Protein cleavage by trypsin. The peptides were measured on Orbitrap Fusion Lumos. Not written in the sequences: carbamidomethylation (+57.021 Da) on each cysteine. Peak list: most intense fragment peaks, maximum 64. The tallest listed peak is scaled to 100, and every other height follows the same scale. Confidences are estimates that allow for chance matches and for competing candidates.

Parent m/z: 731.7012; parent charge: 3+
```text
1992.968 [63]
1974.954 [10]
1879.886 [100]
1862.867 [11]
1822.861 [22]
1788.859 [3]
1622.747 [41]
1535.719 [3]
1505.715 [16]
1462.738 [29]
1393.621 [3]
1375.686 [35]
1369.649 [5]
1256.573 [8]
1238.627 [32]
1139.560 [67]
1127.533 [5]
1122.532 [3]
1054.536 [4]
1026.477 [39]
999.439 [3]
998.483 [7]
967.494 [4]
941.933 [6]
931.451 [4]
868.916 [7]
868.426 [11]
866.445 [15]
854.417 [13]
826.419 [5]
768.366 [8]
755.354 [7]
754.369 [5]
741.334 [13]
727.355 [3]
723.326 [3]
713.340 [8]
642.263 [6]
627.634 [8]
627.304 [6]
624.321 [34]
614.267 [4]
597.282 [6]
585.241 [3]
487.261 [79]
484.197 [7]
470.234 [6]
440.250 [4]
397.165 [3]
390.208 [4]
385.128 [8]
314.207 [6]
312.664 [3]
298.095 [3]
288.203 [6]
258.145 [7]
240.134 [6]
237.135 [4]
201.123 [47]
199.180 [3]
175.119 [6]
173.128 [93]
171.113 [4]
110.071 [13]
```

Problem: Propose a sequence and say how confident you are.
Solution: SLLGSISCHVLCLEHPGSAR (0.99)

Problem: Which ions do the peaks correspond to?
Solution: 110.071 [immonium H] | 171.113 [LG internal] | 173.128 [a_2] | 175.119 [y_1] | 201.123 [b_2] | 237.135 [HV internal] | 240.134 [LGS-H2O internal] | 258.145 [LGS internal] | 298.095 [CH internal] | 312.664 [y_6^2+] | 314.207 [b_3] | 385.128 [SCH internal] | 390.208 [y_4] | 397.165 [CHV internal] | 440.250 [b_5-H2O] | 470.234 [y_5-NH3] | 484.197 [SCHV internal] | 487.261 [y_5] | 624.321 [y_6] | 627.304 [y_17^3+] | 627.634 [y_17^3+ isotope] | 768.366 [y_13^2+] | 866.445 [y_8] | 868.426 [y_15^2+] | 1026.477 [y_9] | 1054.536 [b_10] | 1122.532 [y_10-NH3] | 1139.560 [y_10] | 1238.627 [y_11] | 1375.686 [y_12] | 1535.719 [y_13] | 1622.747 [y_14] | 1822.861 [y_16] | 1862.867 [y_17-NH3] | 1879.886 [y_17] | 1974.954 [y_18-H2O] | 1992.968 [y_18]